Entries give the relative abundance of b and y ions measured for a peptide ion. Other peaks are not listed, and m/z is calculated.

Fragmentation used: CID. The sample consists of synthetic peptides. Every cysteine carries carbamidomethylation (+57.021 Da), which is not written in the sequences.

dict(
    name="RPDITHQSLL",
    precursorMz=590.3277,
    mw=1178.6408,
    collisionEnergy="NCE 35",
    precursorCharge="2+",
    moz=np.array([245.19, 254.16, 360.69, 369.19, 424.72, 460.28, 468.24, 482.27, 512.28, 524.78, 583.32, 597.34, 698.38, 720.38, 811.47, 848.44, 926.49, 935.47]),
    int=np.array([16, 78, 47, 187, 609, 78, 999, 78, 31, 937, 62, 31, 47, 328, 62, 109, 62, 16]),
    ann=["y2", "b2", "b6^2", "b3", "b7^2", "y4", "b8^2", "b4", "y9^2", "b9^2", "b5", "y5", "y6", "b6", "y7", "b7", "y8", "b8"]
)

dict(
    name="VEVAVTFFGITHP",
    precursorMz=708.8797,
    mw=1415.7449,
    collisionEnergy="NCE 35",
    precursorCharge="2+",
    moz=np.array([229.12, 253.13, 328.19, 354.18, 399.22, 467.26, 498.29, 524.28, 594.82, 599.34, 651.35, 659.35, 671.35, 746.41, 818.42, 893.48, 919.47, 950.50, 1018.54, 1063.58, 1089.57, 1164.63, 1188.64, 1301.69]),
    int=np.array([125, 125, 125, 125, 250, 375, 375, 450, 150, 175, 799, 75, 500, 175, 400, 275, 999, 300, 325, 175, 175, 225, 150, 799]),
    ann=["b2", "y2", "b3", "y3", "b4", "y4", "b5", "y5", "y11^2", "b6", "b12^2", "y12^2", "y6", "b7", "y7", "b8", "y8", "b9", "y9", "b10", "y10", "b11", "y11", "b12"]
)

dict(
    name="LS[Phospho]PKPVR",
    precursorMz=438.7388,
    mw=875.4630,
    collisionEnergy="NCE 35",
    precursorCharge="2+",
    moz=np.array([175.12, 253.62, 281.09, 298.70, 371.24, 382.20, 499.34, 506.24, 596.39, 702.36]),
    int=np.array([120, 20, 589, 889, 430, 959, 50, 80, 999, 40]),
    ann=["y1", "b4^2", "b2", "y5^2", "y3", "y6^2", "y4", "b4", "y5", "b6"]
)

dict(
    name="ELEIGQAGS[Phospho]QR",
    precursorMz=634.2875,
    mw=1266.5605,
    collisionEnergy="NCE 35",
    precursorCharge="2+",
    moz=np.array([243.13, 299.62, 303.18, 363.65, 372.18, 392.16, 448.70, 470.18, 485.26, 513.22, 527.20, 542.28, 569.77, 598.23, 670.34, 726.29, 741.38, 783.31, 798.40, 896.40, 1025.44, 1093.46, 1138.53]),
    int=np.array([130, 70, 90, 50, 340, 40, 350, 300, 170, 220, 539, 290, 180, 859, 210, 100, 160, 999, 140, 509, 70, 70, 80]),
    ann=["b2", "y5^2", "y2", "y6^2", "b3", "y7^2", "y8^2", "y3", "b4", "y9^2", "y4", "b5", "y10^2", "y5", "b6", "y6", "b7", "y7", "b8", "y8", "y9", "b10", "y10"]
)

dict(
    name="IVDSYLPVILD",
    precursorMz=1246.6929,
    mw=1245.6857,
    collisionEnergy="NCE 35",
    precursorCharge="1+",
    moz=np.array([459.28, 556.33, 578.28, 669.42, 691.37, 788.42, 832.48, 887.49, 1000.57, 1034.54, 1113.66]),
    int=np.array([10, 689, 40, 120, 200, 100, 20, 460, 999, 20, 599]),
    ann=["y4", "y5", "b5", "y6", "b6", "b7", "y7", "b8", "b9", "y9", "b10"]
)

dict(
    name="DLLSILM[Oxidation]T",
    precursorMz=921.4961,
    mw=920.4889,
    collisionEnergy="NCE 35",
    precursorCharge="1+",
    moz=np.array([267.10, 342.20, 380.18, 429.23, 493.27, 542.32, 580.30, 655.40, 693.39, 802.44, 806.47]),
    int=np.array([30, 60, 360, 100, 90, 230, 340, 669, 200, 999, 20]),
    ann=["y2", "b3", "y3", "b4", "y4", "b5", "y5", "b6", "y6", "b7", "y7"]
)